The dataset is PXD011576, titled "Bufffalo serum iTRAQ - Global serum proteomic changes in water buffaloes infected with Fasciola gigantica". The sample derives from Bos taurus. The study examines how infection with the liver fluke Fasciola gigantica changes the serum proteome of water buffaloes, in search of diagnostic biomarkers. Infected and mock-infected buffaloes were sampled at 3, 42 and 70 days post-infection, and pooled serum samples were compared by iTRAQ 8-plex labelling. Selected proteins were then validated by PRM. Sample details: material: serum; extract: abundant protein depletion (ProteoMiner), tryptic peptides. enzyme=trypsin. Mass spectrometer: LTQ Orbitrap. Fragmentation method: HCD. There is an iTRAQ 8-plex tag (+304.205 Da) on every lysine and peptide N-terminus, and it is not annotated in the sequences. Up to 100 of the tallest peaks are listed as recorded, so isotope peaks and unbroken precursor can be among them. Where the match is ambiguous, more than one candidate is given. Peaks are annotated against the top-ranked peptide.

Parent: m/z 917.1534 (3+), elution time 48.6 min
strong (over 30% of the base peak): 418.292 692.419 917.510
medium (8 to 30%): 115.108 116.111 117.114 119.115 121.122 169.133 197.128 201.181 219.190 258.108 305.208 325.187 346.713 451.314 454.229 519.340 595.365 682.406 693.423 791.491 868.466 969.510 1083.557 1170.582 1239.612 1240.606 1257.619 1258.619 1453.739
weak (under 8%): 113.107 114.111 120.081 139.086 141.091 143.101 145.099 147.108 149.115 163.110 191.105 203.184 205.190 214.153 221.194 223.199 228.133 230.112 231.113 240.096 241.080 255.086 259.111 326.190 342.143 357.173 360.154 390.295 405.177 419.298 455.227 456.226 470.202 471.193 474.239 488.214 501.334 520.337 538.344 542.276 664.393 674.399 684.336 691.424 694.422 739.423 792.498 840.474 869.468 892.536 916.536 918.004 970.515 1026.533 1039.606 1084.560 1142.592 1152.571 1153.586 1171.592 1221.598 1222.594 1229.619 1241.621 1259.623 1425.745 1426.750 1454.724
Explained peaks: y1 451.314 | y2 538.344 | y3 595.365 | y4 692.419 | y4^2 346.713 | y5 791.491 | y6 892.536 | y7 1039.606 | b1 418.292 | b2 519.340 | b3 682.406 | b4 739.423 | b5 868.466 | b6 969.510 | b7 1026.533 | b8 1083.557 | b9 1170.582 | b10 1257.619 | b12 1453.739 | y2-H2O 520.337 | y4-H2O 674.399 | b2-H2O 501.334 | b3-H2O 664.393 | b9-H2O 1152.571 | b10-H2O 1239.612 | a1 390.295 | a5 840.474 | a9 1142.592 | a10 1229.619 | a12 1425.745 | int PV-CO 169.133 | int PV 197.128 | int VQ 228.133 | int QE-CO 230.112 | int QE-H2O 240.096 | int QE 258.108 | int PVQ 325.187 | int VQE 357.173 | int QEF 405.177 | int PVQE 454.229 | cleaved tag 305.208 | reporter 113.107 | reporter 114.111 | reporter 115.108 | reporter 116.111 | reporter 117.114 | reporter 119.115 | reporter 121.122 | int PVQ 13C 326.190 | b1 13C 419.298 | y4 13C 693.423 | y4 13C2 694.422 | y5 13C 792.498 | b5 13C 869.468 | b6 13C 970.515 | b8 13C 1084.560 | b9 13C 1171.592 | b10-H2O 13C 1240.606 | b10-H2O 13C2 1241.621 | b10 13C 1258.619 | b10 13C2 1259.623 | a12 13C 1426.750
Peptide call: ITYGETGGSSPVQEFTVPGSK
Estimated confidence: almost certain
Close rivals: none found
PTMs: only the fixed ones
Molecular formula: C108[13C]14H193N29[15N]2O40
Precursor error: -1.7 ppm
Cleavages seen: 18 of 20
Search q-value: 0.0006
Taxon: Bos taurus
Measured neutral mass: 2748.438 Da
Stretches of unproven order: P11-V12, Q13-E14